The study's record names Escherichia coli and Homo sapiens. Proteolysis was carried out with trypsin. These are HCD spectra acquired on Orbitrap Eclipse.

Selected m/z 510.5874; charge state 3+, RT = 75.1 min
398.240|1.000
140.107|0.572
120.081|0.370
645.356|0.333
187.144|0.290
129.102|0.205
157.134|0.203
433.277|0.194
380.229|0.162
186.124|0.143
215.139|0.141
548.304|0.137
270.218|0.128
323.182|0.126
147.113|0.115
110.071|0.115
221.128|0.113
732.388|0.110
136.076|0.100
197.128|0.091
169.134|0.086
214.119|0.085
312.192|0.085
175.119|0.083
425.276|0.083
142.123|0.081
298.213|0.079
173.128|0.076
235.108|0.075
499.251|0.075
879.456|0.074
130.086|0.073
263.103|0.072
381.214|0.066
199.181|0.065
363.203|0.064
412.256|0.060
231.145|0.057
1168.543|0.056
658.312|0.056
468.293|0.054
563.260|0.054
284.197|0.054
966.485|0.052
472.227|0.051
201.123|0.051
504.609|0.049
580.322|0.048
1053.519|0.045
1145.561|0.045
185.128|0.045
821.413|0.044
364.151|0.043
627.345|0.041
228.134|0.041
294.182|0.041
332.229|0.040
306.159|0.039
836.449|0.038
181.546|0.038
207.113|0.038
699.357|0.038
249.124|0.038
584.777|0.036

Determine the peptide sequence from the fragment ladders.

Precursor m/z = 510.5874, charge = 3+, neutral mass = 1528.740 Da.

Reading from the C-terminal end, the y series starts at water plus a proton (19.018):
y1 147.113: +128.095 = K
y3 332.229: +185.116 = possibly G + K
y4 433.277: +101.048 = T
y5 548.304: +115.027 = a mass that would fit D
y6 645.356: +97.052 = P
y7 732.388: +87.032 = S
y8 879.456: +147.068 = F
y9 966.485: +87.029 = S
y10 1053.519: +87.034 = S
y11 1168.543: +115.024 = D
Remainder from the last y ion to MH+: 361.20 = residues not identified by this step

That gives [361.20 Da]DSSFSP[115.027 Da]T[185.116 Da]K; these steps do not settle the rest.

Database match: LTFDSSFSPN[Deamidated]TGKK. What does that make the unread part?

Gap 361.20 -> LTF (361.200)
Gap 115.027 -> N[Deamidated] (115.027)
Gap 185.116 -> GK (185.116)
Whole peptide: calculated 1528.741 Da, measured 1528.740.

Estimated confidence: very high, 99%
Fragment ions: 120.08 -> imm(F) | 129.10 -> y1-H2O | 130.09 -> y1-NH3 | 147.11 -> y1 | 187.14 -> a2 | 197.13 -> b2-H2O | 215.14 -> b2 | 323.18 -> y6 2+ | 332.23 -> y3 | 364.15 -> int TFD | 433.28 -> y4 | 499.25 -> int PN[Deamidated]TGK | 548.30 -> y5 | 584.78 -> y11 2+ | 627.35 -> y6-H2O | 645.36 -> y6 | 658.31 -> y12 2+ | 732.39 -> y7 | 879.46 -> y8 | 966.49 -> y9 | 1053.52 -> y10 | 1168.54 -> y11